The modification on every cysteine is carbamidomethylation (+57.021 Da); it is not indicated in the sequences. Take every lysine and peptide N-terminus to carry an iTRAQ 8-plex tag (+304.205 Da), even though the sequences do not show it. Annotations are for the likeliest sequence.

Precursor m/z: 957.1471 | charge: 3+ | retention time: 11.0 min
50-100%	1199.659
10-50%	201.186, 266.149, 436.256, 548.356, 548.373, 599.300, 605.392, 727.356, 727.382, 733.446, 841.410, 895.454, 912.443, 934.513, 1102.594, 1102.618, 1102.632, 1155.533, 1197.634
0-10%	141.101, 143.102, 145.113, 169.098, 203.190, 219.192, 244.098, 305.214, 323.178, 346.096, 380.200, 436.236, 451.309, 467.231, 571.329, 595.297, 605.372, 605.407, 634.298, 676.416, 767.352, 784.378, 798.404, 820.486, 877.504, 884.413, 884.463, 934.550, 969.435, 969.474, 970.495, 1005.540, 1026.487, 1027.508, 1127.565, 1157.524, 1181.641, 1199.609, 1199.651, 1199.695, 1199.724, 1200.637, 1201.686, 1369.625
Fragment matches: 266.149 is internal-APP, 436.256 is b1, 451.309 is y1, 548.373 is y2, 571.329 is a2, 599.300 is b2, 605.392 is y3, 676.416 is y4, 727.382 is b3, 733.446 is y5, 767.352 is b4-NH3, 784.378 is b4, 820.486 is y6, 841.410 is b5, 877.504 is y7, 912.443 is b6, 934.513 is y8, 969.474 is b7, 1005.540 is y9, 1026.487 is b8, 1102.618 is y10, 1155.533 is b9, 1181.641 is y11-H2O, 1199.659 is y11, 1369.625 is b11
Likeliest peptide: MYQGGAGGEVDDDAPPAGGSGAGPK
Estimated confidence: firm, 99%
Theoretical neutral mass: 2868.3810 Da | Intensity explained: 55% | Backbone bonds with an ion: 21 of 24 | Protein: Heat shock cognate 70 kDa protein (Ahy_A04g017187, A0A445DA98) | Position in protein: 575-599 | Species: Arachis hypogaea | Measured neutral mass: 2868.419 Da

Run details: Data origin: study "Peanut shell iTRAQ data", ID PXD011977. The sample under study is from Arachis hypogaea. Recorded for this sample: run type: fraction series; material: shell; extract: high-pH reversed-phase peptide fraction; itraq channels: mixed treatment conditions. The proteins underwent trypsin digestion. Data were collected on TripleTOF 5600.